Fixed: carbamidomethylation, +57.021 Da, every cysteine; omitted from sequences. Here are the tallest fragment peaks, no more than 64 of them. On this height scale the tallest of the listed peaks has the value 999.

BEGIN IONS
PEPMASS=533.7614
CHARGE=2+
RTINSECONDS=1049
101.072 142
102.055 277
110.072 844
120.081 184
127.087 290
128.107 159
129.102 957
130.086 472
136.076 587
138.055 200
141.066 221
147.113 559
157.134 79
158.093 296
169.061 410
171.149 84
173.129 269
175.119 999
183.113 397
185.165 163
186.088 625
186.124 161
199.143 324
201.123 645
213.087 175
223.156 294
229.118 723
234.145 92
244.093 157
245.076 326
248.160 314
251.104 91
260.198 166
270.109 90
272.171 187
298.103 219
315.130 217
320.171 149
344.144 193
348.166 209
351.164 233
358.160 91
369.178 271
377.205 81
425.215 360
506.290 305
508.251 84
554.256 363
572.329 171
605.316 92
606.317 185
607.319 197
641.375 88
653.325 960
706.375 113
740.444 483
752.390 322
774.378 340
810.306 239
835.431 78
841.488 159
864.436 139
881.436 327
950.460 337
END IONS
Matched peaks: y1 at 175.119, y5 at 653.325, b2 at 186.088, imm. Y at 136.076, b2-NH3 at 169.061, y4 at 554.256, y3 at 425.215, y7 at 881.436, y6 at 752.390, a2 at 158.093, imm. E at 102.055, b3-NH3 at 298.103, b3 at 315.130, y2-H2O at 320.171
ID: ANEVVESYR
Estimated confidence: confident
Next best: none found
PTMs: none
Calculated mass: 1065.5091 Da
Mass error: -0.8 ppm
Share of listed intensity explained: 32%
Backbone bonds with an ion: 6 of 8
Protein: Translocator of the inner chloroplast envelope membrane 110k (Tic110, B7GEF3)
Location: 653-661
Observed mass: 1065.508 Da
Stretches of unproven order: A1-N2, S7-Y8

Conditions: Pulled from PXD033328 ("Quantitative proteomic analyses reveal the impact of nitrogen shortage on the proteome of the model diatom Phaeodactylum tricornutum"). The sample analysed here came from Phaeodactylum tricornutum. Digestion enzyme: trypsin. Recorded with HCD fragmentation (instrument: Q Exactive HF).